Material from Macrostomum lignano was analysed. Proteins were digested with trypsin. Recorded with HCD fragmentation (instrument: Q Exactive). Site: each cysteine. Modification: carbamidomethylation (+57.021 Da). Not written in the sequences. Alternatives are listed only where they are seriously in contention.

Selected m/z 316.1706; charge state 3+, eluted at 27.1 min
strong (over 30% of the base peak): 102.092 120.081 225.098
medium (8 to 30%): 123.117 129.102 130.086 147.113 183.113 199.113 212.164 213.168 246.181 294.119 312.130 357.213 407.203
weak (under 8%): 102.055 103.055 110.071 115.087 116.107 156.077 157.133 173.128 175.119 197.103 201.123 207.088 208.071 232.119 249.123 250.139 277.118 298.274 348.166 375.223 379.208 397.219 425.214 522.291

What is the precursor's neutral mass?
945.490 Da, where the mass equals 3 times (m/z − 1.00728).

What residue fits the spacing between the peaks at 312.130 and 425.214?
They sit 113.084 apart, and that matches leucine or isoleucine (L/I) (residue mass 113.084).

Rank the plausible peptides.
SHSLFEVK
Conf.: secure, 99%

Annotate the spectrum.
147.11 is y1, 246.18 is y2, 375.22 is y3, 522.29 is y4, 225.10 is b2, 312.13 is b3, 425.21 is b4, 129.10 is y1-H2O, 130.09 is y1-NH3, 357.21 is y3-H2O, 207.09 is b2-H2O, 294.12 is b3-H2O, 407.20 is b4-H2O, 197.10 is a2, 397.22 is a4, 173.13 is internal SL-CO, 183.11 is internal SL-H2O, 201.12 is internal SL, 249.12 is internal FE-CO, 277.12 is internal FE, 102.06 is imm(E), 110.07 is imm(H), 120.08 is imm(F)

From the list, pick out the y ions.
y1, y2, y3 and y4.